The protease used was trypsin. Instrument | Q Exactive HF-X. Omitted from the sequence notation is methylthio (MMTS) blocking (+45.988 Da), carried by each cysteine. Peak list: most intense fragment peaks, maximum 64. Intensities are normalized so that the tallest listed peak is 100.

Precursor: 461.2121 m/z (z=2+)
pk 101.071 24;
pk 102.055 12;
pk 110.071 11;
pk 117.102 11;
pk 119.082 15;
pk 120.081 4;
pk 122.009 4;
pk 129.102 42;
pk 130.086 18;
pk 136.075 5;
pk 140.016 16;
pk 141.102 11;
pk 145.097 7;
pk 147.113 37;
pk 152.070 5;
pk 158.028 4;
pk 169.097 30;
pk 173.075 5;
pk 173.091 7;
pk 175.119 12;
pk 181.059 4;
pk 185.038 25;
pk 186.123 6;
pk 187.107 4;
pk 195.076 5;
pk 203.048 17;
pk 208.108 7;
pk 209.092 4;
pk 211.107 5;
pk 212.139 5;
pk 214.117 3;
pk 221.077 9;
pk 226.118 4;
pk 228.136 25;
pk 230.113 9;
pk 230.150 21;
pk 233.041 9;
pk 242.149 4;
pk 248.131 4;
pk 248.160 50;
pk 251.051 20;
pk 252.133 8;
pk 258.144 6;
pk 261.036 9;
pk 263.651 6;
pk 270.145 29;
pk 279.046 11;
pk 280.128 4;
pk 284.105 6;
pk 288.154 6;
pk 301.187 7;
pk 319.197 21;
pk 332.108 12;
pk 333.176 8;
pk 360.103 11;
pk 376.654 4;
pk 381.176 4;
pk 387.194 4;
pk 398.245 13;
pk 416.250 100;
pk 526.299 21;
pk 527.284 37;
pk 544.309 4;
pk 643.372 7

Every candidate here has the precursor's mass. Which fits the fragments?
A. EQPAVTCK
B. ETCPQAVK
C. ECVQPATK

C

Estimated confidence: 0.99
Peak assignments: imm. Q 101.071, a1+ 102.055, y1-H2O+ 129.102, y1-NH3+ 130.086, internal PA-CO 141.102, internal AT-CO 145.097, y1+ 147.113, internal PA 169.097, internal AT 173.091, internal QP 226.118, internal VQ 228.136, y2-H2O+ 230.150, y2+ 248.160, a2+ 251.051, internal PAT-H2O 252.133, b2-H2O+ 261.036, y5-H2O++ 263.651, internal PAT 270.145, b2+ 279.046, y3-H2O+ 301.187, y3+ 319.197, b3-H2O+ 360.103, y4+ 416.250, y5-H2O+ 526.299, y5-NH3+ 527.284, y5+ 544.309, y6+ 643.372